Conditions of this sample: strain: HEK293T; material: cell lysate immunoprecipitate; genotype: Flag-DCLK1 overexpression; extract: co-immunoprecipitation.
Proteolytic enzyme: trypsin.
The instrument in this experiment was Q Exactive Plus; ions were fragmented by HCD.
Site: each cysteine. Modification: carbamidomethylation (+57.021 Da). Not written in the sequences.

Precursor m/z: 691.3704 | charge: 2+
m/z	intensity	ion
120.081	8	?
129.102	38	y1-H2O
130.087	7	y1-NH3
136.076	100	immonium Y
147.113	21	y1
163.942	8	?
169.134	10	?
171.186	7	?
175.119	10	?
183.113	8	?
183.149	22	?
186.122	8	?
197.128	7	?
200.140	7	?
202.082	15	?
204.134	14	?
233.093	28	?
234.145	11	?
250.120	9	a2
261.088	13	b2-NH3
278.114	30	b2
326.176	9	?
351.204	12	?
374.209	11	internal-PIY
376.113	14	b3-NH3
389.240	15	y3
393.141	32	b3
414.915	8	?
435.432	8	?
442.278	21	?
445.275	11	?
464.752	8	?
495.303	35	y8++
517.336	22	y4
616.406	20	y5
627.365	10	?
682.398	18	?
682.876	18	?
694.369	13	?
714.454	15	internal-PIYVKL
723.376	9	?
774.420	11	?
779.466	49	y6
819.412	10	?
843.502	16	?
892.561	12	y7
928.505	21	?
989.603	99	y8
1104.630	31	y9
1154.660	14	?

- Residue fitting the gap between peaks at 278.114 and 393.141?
  Gap 115.027: aspartate (D), residue mass 115.027.

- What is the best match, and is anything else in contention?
  YNDPIYVKLEK (confidence 0.99)

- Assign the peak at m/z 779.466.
  Assignment for m/z 779.466: y6, i.e. the last 6 residues (YVKLEK), charge 1+.

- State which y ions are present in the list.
  y1, y3, y4, y5, y6, y7, y8 and y9.

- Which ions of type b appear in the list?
  b2 and b3.

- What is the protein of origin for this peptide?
  AP-1 complex subunit beta-1 (AP1B1, Q10567), residues 328 to 338; number of other genes with the same peptide: 1.